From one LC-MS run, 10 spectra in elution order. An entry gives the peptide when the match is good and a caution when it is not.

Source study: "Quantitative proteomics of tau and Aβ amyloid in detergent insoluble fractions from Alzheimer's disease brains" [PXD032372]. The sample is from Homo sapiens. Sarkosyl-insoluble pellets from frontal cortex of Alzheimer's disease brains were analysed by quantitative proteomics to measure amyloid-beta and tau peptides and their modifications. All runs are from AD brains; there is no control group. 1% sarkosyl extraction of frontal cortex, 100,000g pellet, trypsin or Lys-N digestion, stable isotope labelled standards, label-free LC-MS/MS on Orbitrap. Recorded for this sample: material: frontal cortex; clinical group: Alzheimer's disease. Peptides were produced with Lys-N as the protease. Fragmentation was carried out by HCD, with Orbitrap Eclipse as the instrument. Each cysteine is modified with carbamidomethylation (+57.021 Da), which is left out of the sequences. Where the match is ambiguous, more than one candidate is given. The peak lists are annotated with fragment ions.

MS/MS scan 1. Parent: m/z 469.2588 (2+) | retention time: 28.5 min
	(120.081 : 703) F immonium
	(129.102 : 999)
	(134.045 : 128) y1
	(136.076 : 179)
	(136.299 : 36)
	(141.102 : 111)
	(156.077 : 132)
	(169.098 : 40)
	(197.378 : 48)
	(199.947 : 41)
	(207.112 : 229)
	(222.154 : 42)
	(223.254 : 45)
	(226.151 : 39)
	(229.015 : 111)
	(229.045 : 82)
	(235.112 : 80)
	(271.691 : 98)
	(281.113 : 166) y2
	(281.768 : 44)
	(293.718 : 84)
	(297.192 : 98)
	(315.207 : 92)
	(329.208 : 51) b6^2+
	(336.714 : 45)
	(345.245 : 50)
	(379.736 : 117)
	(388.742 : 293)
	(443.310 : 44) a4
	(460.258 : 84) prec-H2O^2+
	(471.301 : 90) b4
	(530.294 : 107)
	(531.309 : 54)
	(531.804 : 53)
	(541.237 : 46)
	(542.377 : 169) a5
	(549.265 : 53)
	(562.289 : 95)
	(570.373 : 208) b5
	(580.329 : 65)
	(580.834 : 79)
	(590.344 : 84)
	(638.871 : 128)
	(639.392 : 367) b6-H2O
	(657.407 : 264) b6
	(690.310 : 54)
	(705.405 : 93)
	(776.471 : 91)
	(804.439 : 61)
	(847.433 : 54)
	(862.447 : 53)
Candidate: KRSVVSFD
Certainty: 0.85
Chemical formula: C41H68N12O13; Error: +0.2 ppm; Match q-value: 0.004; Precursor neutral mass: 936.503 Da; Stretches of unproven order: K1-V4

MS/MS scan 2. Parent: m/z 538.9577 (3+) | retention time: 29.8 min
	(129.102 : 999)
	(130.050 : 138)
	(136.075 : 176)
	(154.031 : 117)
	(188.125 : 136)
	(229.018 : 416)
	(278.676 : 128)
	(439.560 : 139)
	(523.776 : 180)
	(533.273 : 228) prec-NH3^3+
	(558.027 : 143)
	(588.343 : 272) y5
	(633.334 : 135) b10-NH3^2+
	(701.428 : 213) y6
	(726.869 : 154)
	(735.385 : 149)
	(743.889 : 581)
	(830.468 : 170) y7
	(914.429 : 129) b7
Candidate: KNREQEEIVRLNS
Certainty: 0.90
Chemical formula: C66H115N23O24; Error: +1.7 ppm; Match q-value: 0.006; Precursor neutral mass: 1613.851 Da; Stretches of unproven order: K1-E6, V9-S13

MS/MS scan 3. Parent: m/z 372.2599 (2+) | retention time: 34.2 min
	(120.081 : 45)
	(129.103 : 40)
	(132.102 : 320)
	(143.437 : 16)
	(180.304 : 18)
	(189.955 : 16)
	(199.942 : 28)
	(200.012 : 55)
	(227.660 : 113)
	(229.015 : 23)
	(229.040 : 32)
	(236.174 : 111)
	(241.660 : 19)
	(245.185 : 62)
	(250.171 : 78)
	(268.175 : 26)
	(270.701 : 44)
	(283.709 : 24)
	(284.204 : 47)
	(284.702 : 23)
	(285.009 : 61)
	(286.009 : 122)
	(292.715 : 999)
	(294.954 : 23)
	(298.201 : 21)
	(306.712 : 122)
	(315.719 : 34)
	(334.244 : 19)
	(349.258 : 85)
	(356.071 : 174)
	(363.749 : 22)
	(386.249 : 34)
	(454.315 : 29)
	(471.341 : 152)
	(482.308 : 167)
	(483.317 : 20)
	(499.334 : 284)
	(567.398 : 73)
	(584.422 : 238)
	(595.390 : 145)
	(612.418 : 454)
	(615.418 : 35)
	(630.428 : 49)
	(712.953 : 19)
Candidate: unassigned
Precursor neutral mass: 742.505 Da

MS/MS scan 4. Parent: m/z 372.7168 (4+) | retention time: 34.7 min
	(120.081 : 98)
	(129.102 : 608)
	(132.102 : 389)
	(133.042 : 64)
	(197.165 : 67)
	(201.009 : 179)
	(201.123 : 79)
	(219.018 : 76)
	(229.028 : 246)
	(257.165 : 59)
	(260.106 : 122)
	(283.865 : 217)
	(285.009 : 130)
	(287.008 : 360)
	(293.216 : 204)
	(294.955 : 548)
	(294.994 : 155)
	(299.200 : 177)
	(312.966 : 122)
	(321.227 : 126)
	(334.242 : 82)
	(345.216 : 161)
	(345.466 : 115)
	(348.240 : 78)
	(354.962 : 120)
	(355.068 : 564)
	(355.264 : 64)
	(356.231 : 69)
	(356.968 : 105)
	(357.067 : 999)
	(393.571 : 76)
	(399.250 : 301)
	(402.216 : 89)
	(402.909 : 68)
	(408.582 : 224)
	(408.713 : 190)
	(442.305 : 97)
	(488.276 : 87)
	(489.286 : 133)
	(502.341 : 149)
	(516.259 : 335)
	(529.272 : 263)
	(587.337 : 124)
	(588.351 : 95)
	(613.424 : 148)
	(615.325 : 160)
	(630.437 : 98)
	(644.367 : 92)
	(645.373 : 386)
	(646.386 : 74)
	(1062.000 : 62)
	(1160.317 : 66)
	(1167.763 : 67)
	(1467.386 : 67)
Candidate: unknown
Precursor neutral mass: 1486.838 Da

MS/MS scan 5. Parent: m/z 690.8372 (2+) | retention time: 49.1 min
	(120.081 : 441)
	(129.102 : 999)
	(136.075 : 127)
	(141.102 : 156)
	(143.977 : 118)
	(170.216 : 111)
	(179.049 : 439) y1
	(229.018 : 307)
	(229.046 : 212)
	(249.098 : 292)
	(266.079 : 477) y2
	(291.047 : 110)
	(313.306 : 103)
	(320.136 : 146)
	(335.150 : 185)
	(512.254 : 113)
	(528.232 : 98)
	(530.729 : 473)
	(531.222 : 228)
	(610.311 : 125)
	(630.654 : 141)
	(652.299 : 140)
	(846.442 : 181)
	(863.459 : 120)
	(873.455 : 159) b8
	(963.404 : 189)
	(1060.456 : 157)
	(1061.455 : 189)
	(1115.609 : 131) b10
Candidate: KSTVLQSELESC
Certainty: 0.90
Chemical formula: C56H97N15O23S; Error: -0.3 ppm; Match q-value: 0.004; Precursor neutral mass: 1379.660 Da; Stretches of unproven order: K1-E8, L9-E10

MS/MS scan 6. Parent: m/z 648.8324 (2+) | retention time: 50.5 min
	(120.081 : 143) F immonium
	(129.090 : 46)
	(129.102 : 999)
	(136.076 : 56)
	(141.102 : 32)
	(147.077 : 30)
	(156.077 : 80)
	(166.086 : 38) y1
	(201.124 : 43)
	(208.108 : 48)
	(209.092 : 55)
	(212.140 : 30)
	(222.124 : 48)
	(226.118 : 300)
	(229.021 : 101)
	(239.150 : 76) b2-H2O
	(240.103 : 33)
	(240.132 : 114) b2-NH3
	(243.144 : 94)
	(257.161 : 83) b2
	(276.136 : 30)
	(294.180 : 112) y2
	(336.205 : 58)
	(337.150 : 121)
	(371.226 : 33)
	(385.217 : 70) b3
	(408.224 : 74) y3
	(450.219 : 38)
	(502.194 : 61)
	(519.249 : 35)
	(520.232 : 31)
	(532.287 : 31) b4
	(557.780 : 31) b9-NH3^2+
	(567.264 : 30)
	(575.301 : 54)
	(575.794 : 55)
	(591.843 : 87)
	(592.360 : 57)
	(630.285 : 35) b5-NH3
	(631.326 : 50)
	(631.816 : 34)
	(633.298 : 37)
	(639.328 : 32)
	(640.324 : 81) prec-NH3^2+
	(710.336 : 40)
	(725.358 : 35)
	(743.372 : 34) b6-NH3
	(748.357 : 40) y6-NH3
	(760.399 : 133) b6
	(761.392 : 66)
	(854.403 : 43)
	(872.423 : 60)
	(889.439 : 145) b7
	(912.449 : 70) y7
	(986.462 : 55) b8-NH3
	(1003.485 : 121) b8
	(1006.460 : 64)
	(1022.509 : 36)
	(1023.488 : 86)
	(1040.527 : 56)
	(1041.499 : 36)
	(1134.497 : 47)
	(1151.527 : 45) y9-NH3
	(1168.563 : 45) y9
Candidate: KQQFDLENKF
Certainty: 0.99
Chemical formula: C59H89N15O18; Error: -0.6 ppm; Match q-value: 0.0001; Precursor neutral mass: 1295.650 Da; Stretches of unproven order: D5-L6

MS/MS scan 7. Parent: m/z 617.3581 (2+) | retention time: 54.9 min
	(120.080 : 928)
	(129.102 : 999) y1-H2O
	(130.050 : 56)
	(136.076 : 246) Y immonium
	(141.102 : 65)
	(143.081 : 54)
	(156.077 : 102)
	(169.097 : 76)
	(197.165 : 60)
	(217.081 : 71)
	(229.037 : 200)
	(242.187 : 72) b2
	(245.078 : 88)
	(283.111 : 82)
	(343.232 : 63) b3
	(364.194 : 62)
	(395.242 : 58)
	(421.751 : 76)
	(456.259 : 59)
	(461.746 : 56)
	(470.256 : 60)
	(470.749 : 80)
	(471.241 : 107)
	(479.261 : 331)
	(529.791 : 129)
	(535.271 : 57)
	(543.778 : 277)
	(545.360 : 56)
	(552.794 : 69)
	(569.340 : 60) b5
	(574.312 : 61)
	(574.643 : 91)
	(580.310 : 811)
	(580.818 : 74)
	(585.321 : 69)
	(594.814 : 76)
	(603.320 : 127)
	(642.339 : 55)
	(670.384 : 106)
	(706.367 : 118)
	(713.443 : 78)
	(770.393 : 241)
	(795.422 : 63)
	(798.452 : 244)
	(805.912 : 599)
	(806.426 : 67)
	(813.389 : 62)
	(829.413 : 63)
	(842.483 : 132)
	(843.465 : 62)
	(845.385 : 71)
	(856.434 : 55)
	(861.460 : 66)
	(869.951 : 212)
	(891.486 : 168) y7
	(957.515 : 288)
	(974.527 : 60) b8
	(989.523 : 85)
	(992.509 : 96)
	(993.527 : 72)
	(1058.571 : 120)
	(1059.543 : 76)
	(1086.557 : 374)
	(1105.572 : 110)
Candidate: KLTPEYLELK
Certainty: 0.30
Precursor neutral mass: 1232.702 Da

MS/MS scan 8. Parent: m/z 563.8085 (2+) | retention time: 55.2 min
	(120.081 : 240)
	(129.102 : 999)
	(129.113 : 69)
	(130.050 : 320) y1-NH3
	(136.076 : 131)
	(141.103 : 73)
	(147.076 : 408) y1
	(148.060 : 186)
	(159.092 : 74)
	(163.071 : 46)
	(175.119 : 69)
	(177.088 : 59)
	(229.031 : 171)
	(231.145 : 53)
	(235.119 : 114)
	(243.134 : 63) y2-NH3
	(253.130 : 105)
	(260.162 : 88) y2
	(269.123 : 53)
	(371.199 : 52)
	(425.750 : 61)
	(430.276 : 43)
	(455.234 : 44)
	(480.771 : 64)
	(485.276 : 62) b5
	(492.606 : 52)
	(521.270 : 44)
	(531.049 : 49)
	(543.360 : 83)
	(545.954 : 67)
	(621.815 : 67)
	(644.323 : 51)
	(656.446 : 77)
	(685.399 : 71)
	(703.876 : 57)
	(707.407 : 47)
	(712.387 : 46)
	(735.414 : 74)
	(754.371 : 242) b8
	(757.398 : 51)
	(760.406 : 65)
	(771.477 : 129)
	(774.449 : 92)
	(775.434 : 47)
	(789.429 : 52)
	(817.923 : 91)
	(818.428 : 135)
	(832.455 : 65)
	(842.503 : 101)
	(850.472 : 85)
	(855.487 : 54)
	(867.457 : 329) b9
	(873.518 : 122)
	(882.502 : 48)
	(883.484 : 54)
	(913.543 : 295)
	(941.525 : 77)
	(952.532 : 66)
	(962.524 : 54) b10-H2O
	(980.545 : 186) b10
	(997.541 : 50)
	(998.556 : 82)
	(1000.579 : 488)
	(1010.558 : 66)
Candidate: KGVEAGPDLLQ
Certainty: 0.90
Chemical formula: C49H83N13O17; Error: -0.5 ppm; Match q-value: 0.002; Precursor neutral mass: 1125.602 Da; Stretches of unproven order: K1-A5, G6-D8

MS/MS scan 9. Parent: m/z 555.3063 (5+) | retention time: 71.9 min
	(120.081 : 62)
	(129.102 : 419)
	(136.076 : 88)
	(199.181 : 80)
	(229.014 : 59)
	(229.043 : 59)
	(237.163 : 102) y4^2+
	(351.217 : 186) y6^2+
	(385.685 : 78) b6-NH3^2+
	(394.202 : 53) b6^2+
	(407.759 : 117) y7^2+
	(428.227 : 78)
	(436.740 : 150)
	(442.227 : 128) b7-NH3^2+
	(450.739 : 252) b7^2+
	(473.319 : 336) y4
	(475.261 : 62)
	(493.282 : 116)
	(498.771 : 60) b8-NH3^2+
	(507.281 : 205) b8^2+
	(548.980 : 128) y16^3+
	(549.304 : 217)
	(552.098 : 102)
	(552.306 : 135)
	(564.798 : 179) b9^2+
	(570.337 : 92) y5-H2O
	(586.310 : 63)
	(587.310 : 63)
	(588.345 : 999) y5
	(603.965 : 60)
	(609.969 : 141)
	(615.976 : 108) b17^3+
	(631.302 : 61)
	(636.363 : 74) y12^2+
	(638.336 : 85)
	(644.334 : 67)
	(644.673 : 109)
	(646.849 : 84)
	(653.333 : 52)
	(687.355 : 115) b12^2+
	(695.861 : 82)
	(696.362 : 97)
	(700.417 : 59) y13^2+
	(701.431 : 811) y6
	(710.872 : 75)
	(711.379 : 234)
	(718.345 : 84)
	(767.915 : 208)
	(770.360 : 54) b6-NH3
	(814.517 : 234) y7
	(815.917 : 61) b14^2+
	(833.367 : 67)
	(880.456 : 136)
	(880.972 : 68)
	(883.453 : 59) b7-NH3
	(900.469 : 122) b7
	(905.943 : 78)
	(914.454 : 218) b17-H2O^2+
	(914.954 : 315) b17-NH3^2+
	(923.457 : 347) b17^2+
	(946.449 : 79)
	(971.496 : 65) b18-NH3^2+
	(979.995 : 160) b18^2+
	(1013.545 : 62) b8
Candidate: KERVCNLIDSGTKEGASILLDGRKI
Certainty: 0.99
Chemical formula: C117H206N36O39S; Error: -0.4 ppm; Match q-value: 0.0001; Precursor neutral mass: 2771.495 Da; Stretches of unproven order: K1-N6, S10-T12, G15-S17, G22-I25

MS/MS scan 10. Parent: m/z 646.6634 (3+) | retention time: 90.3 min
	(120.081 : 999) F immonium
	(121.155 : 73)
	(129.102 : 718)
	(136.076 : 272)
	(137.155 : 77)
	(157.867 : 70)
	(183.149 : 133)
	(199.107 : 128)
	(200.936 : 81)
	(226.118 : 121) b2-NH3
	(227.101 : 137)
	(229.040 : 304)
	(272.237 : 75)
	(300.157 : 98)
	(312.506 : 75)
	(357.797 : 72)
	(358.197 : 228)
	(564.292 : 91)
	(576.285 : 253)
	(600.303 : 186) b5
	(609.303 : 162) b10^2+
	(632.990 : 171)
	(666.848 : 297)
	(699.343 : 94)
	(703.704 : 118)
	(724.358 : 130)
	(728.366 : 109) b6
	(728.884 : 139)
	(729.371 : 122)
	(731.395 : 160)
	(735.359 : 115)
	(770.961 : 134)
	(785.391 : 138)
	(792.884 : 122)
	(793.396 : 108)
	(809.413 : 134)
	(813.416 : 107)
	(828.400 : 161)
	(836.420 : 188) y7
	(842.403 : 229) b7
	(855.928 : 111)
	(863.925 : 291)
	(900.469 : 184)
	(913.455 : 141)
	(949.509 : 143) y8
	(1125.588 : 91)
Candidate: KNDEIQNFIDTLHHTL
Certainty: 0.90
Chemical formula: C85H132N24O28; Error: +2.1 ppm; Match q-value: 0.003; Precursor neutral mass: 1936.968 Da; Stretches of unproven order: K1-I5, T11-L16